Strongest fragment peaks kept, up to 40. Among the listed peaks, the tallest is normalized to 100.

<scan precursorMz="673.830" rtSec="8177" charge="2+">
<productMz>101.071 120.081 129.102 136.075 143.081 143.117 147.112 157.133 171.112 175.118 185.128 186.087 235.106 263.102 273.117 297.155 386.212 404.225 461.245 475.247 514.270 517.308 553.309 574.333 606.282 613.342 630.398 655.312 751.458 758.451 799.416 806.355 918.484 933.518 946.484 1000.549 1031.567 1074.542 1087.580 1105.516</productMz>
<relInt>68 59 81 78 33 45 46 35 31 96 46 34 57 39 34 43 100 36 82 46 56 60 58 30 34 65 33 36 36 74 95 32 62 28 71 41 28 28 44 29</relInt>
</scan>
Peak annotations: 175.12 = y1 +R; 386.21 = y3 +PN; 514.27 = y4 +Q; 613.34 = y5 +V; 799.42 = y6 +W; 946.48 = y7 +F; 1074.54 = y8 +Q; 273.12 = b3 +SGQ; 101.07 = immonium Q; 120.08 = immonium F
Putative IDs:
  SGQQFWVQPNR (confidence 0.99)
Modifications: none; Chemical formula: C60H87N19O17; Theoretical neutral mass: 1345.6527 Da; Bond coverage: 7 of 10; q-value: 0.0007; Precursor neutral mass: 1345.645 Da; Termini: one end was not made by the enzyme

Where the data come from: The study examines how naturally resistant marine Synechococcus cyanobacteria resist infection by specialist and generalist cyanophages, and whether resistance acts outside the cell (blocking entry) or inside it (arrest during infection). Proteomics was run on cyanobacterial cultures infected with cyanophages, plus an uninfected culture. Experimental condition: organism: Synechococcus; treatment: cyanophage infection. The enzyme used for digestion was trypsin. Instrument and fragmentation method: Q Exactive, HCD.